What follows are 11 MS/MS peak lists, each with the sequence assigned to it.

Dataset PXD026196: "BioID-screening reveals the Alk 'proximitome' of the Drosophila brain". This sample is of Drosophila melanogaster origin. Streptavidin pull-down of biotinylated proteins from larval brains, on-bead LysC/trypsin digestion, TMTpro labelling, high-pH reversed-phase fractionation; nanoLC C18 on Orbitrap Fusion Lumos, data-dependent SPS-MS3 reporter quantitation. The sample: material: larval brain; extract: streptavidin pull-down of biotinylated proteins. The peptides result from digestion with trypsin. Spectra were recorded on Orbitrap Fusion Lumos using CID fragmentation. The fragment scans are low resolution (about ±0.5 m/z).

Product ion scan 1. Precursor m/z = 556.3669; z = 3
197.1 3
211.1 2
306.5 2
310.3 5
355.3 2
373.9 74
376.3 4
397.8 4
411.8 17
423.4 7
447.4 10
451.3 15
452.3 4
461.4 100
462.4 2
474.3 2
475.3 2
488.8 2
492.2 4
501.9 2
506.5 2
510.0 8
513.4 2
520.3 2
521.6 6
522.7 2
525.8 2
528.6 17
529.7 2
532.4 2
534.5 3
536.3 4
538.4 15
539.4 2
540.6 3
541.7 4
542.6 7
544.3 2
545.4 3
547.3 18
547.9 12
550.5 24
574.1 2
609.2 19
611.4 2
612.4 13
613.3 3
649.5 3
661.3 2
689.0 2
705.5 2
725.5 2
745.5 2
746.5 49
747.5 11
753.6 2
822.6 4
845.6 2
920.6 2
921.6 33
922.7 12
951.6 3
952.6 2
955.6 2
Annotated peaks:
ion	m/z
y1	451.3
y3	649.5
y4	746.5
y4 2+	373.9
y5	845.6
y5 2+	423.4
y7 2+	528.6
b3	612.4
b5	822.6
b5 2+	411.8
b6	921.6
b6 2+	461.4
b7 2+	510.0
b9 2+	609.2
b3 isotope	613.3
y4 isotope	747.5
b6 isotope	922.7
Best hit: [TMTpro]-HVAPIVPVVK[TMTpro] (0.99)
Share of listed intensity explained: 67%

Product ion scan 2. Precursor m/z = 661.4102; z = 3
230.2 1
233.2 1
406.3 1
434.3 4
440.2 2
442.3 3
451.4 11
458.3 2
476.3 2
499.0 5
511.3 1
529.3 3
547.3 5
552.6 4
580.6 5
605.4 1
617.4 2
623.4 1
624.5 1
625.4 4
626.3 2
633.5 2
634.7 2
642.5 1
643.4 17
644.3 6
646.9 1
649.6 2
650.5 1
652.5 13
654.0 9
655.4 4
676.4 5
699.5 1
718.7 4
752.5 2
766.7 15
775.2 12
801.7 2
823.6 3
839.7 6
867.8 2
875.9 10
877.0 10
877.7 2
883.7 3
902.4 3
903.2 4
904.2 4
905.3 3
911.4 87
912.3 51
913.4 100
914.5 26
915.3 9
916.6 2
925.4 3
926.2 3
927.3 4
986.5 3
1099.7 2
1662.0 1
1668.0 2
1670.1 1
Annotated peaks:
ion	m/z
y1	451.4
y2	883.7
y2 2+	442.3
y3 2+	499.0
y4 2+	580.6
y5 2+	654.0
y6 2+	718.7
y7 2+	775.2
b2	547.3
b3	676.4
b4	823.6
b5	986.5
b6	1099.7
b7 2+	766.7
b2-H2O	529.3
Best hit: [TMTpro]-ELEFYLK[TMTpro]K[TMTpro] (0.90)
Share of listed intensity explained: 18%

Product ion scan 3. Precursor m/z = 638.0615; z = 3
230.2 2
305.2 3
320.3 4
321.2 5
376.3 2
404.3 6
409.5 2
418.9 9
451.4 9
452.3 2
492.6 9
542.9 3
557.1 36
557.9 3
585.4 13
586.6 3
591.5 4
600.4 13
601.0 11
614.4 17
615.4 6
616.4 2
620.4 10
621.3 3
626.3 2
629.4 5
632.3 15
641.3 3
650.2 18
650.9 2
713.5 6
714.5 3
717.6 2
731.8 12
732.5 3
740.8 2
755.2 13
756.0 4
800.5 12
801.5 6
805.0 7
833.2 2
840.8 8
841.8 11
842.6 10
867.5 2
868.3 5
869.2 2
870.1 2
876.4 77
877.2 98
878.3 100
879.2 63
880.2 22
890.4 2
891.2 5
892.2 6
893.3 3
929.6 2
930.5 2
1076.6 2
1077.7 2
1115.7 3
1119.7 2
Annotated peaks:
ion	m/z
y1	451.4
y2	614.4
y3	713.5
y4	800.5
y5	929.6
y6	1076.6
y7 2+	755.2
b1	404.3
b2 2+	418.9
b3 2+	492.6
b4 2+	557.1
b5 2+	600.4
b6 2+	650.2
b7 2+	731.8
a1	376.3
precursor-H2O 3+	632.3
y1 isotope	452.3
y2 isotope	615.4
y3 isotope	714.5
y4 isotope	801.5
y5 isotope	930.5
Best hit: [TMTpro]-VK[TMTpro]FESVYK[TMTpro] (0.99)
Share of listed intensity explained: 28%

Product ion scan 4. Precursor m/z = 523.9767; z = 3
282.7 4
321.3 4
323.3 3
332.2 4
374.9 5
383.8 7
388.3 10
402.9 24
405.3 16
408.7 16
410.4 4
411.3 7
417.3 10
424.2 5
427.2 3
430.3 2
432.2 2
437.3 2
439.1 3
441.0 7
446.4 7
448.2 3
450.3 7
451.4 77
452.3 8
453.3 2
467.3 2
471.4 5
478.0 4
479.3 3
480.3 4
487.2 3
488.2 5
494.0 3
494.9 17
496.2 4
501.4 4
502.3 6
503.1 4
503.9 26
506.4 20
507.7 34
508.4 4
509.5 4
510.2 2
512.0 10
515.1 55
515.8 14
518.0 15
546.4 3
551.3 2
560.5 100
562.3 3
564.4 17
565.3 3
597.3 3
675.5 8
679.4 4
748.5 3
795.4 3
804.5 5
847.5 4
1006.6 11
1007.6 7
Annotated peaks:
ion	m/z
y1	451.4
y2	564.4
y3	679.4
y4 2+	383.8
b2	562.3
b3	675.5
b4	804.5
b4 2+	402.9
b6	1006.6
b6 2+	503.9
b7 2+	560.5
b6-H2O 2+	494.9
precursor-H2O 3+	518.0
y1 isotope	452.3
y2 isotope	565.3
b6 isotope	1007.6
Best hit: [TMTpro]-AWIESDLK[TMTpro] (0.99)
Share of listed intensity explained: 50%

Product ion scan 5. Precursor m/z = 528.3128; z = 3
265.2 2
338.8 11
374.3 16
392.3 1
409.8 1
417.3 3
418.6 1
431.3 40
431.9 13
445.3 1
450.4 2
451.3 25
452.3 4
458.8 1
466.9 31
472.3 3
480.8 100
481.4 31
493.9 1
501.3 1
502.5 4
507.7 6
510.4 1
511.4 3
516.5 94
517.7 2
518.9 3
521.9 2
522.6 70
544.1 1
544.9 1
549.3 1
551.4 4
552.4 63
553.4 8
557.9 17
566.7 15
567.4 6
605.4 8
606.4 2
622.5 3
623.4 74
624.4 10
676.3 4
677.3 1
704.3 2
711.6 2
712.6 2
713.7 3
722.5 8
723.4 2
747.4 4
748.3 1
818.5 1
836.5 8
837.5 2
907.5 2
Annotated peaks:
ion	m/z
y1	451.3
y2	552.4
y3	623.4
y4	722.5
y5	836.5
y6	907.5
b3	676.3
b3 2+	338.8
b4	747.4
b4 2+	374.3
b5 2+	431.3
b6 2+	480.8
b7 2+	516.5
b8 2+	566.7
y3-H2O	605.4
y7-H2O 2+	518.9
b2-H2O	511.4
b8-H2O 2+	557.9
precursor-H2O 3+	522.6
y1 isotope	452.3
y2 isotope	553.4
y3 isotope	624.4
b3 isotope	677.3
y4 isotope	723.4
b4 isotope	748.3
y5 isotope	837.5
Best hit: [TMTpro]-SHFANVATK[TMTpro] (0.99)
Share of listed intensity explained: 81%

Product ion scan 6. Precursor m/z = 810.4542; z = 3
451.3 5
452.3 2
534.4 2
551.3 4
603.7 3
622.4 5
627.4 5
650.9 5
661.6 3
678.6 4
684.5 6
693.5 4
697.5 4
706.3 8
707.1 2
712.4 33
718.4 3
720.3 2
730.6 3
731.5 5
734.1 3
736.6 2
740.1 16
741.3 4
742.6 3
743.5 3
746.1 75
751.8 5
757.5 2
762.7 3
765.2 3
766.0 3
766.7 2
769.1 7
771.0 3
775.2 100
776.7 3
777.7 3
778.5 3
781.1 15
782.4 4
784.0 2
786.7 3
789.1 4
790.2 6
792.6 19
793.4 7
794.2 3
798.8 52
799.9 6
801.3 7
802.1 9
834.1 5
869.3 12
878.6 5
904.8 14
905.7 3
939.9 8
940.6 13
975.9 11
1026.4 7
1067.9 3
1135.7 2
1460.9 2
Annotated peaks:
ion	m/z
y6	551.3
y7	622.4
y8	693.5
b8 2+	712.4
b12 2+	869.3
b13 2+	904.8
b15 2+	975.9
Best hit: [TMTpro]-LK[TMTpro]EEAAATTAAAAAATTTSA (0.90)
Share of listed intensity explained: 14%

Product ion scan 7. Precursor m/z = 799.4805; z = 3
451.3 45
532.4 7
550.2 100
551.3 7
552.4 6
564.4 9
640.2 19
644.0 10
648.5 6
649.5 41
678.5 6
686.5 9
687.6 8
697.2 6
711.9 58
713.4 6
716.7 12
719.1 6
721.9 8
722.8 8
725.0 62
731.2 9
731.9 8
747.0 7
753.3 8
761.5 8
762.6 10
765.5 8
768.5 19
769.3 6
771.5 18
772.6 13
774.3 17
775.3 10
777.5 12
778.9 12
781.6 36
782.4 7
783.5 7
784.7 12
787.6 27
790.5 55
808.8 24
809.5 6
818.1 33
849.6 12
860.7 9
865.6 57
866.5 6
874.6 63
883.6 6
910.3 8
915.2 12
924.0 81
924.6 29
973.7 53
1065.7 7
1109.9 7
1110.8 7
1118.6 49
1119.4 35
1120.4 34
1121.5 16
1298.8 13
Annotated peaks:
ion	m/z
y1	451.3
y3	649.5
y4	762.6
y5	849.6
y8	1110.8
y10	1298.8
b6 2+	644.0
b8 2+	731.2
b9 2+	774.3
b10 2+	818.1
b11 2+	874.6
b12 2+	924.0
b13 2+	973.7
y2-H2O	532.4
b7-H2O 2+	678.5
b9-H2O 2+	765.5
b11-H2O 2+	865.6
b12-H2O 2+	915.2
y2 or b4 2+	550.2
Best hit: [TMTpro]-K[TMTpro]FVDTSSSSSLVVK[TMTpro] (0.99)
Share of listed intensity explained: 44%

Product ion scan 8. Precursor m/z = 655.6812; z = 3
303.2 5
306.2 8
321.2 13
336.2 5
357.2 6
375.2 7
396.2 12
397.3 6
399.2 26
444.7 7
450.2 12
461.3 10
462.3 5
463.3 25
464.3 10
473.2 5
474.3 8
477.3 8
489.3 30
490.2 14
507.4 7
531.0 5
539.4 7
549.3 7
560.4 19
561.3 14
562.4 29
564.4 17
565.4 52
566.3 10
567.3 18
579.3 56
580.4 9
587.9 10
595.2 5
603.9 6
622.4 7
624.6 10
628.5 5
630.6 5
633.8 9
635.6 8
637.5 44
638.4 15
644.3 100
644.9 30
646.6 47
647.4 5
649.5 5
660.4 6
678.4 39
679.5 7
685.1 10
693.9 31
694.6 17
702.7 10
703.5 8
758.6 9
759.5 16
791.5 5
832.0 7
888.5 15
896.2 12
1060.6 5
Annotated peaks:
ion	m/z
y2	303.2
y3	450.2
y4	579.3
y5	678.4
y6	791.5
y6 2+	396.2
y9 2+	539.4
y10 2+	603.9
b3	646.6
b4	759.5
b5	888.5
b7	1060.6
b8 2+	587.9
b9 2+	644.3
b10 2+	693.9
b11 2+	758.6
b12 2+	832.0
b13 2+	896.2
y4-NH3	562.4
b3-H2O	628.5
b9-H2O 2+	635.6
b10-H2O 2+	685.1
y4 isotope	580.4
b3 isotope	647.4
y5 isotope	679.5
Best hit: [TMTpro]-ELVLEGDNLVEM[Oxidation]QR (0.99)
Share of listed intensity explained: 48%

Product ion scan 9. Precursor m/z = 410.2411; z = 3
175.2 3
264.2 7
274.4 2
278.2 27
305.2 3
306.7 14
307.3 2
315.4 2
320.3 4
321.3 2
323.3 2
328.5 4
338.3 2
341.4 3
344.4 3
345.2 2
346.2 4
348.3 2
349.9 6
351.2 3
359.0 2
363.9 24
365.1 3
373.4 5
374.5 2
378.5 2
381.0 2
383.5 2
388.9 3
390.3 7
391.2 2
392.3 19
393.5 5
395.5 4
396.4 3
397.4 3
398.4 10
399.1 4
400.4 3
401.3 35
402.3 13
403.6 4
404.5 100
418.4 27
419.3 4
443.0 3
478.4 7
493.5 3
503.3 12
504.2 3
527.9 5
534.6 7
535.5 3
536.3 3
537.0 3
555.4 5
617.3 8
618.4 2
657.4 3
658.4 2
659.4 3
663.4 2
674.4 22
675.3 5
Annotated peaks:
ion	m/z
y1	175.2
y5	503.3
y6	617.3
y7	674.4
b1	418.4
b2	555.4
b2 2+	278.2
b3 2+	306.7
b4 2+	363.9
a1	390.3
precursor-H2O 3+	404.5
b1 isotope	419.3
y5 isotope	504.2
y6 isotope	618.4
y7 isotope	675.3
Best hit: [TMTpro]-IHGNTGAVR (0.99)
Share of listed intensity explained: 54%

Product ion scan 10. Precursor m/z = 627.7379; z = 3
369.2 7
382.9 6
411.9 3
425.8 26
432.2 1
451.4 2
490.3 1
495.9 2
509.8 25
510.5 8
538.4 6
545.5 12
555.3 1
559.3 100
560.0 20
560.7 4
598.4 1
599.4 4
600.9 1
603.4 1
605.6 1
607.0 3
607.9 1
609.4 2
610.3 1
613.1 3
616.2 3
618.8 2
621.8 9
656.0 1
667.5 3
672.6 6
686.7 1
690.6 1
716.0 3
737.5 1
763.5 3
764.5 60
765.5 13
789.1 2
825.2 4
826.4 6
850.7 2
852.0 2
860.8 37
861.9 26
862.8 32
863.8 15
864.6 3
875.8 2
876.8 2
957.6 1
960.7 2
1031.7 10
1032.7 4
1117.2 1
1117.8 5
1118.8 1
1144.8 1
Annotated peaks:
ion	m/z
y1	451.4
y2	538.4
y3	667.5
y4	764.5
y4 2+	382.9
y7	1031.7
y8	1144.8
b2	850.7
b2 2+	425.8
b4 2+	509.8
b5	1117.8
b5 2+	559.3
b7 2+	672.6
b8 2+	716.0
precursor-H2O 3+	621.8
y4 isotope	765.5
y7 isotope	1032.7
b5 isotope	1118.8
Best hit: [TMTpro]-K[TMTpro]LPAVPESK[TMTpro] (0.99)
Share of listed intensity explained: 56%

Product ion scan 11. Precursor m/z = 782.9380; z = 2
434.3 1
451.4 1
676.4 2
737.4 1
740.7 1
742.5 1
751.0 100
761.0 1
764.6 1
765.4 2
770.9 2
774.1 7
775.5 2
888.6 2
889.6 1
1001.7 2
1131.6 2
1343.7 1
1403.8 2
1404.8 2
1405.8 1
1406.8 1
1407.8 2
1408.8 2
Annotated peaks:
ion	m/z
y9	1131.6
b1	434.3
b3	676.4
b4	775.5
b5	888.6
precursor-H2O 2+	774.1
Best hit: [TMTpro]-ELEVLLM[Oxidation]QNR (0.90)
Share of listed intensity explained: 11%